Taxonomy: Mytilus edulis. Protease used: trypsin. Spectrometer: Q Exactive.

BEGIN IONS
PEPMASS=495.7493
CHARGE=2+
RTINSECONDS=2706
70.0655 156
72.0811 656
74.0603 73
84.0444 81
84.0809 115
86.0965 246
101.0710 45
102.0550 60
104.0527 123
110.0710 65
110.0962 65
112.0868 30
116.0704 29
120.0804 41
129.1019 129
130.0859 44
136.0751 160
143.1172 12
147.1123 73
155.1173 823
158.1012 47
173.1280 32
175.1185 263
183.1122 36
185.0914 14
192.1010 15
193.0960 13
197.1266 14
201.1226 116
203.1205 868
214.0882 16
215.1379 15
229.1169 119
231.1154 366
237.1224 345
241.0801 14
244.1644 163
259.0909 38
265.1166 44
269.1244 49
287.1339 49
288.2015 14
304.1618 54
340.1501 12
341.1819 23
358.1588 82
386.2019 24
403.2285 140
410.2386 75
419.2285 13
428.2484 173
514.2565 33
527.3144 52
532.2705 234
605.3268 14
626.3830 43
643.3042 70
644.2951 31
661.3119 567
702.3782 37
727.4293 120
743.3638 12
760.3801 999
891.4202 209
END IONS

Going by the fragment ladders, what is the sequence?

For precursor m/z 495.7493 and charge 2+: neutral mass 989.484 Da.

The y-ion series, read from the C-terminus, with a start of 19.018 (water plus a proton):
y1 175.1185: +156.1007 = R
y2 304.1618: +129.0433 = E
y3 403.2285: +99.0667 = V
y4 532.2705: +129.0420 = E
y5 661.3119: +129.0414 = E
y6 760.3801: +99.0682 = V
y7 891.4202: +131.0401 = M
Difference between MH+ and the last y ion: 99.07 = V

The sequence assigned to this spectrum is VMVEEVER, and its computed mass is 989.485 Da.

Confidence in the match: very high
Fragment ions:
y(1)+ 175.1185
y(2)+ 304.1618
y(3)+ 403.2285
y(4)+ 532.2705
y(5)+ 661.3119
y(6)+ 760.3801
y(7)+ 891.4202
b(2)+ 231.1154
y(2)-NH3+ 287.1339
y(3)-NH3+ 386.2019
y(4)-H2O+ 514.2565
y(5)-H2O+ 643.3042
a(2)+ 203.1205
int. VE-CO 201.1226
int. VE 229.1169
int. EE-H2O 241.0801
int. EE 259.0909
int. VEE-H2O 340.1501
int. VEE 358.1588
V immonium 72.0811
E-H2O immonium 84.0444
E immonium 102.0550
M immonium 104.0527
R-NH3 immonium 112.0868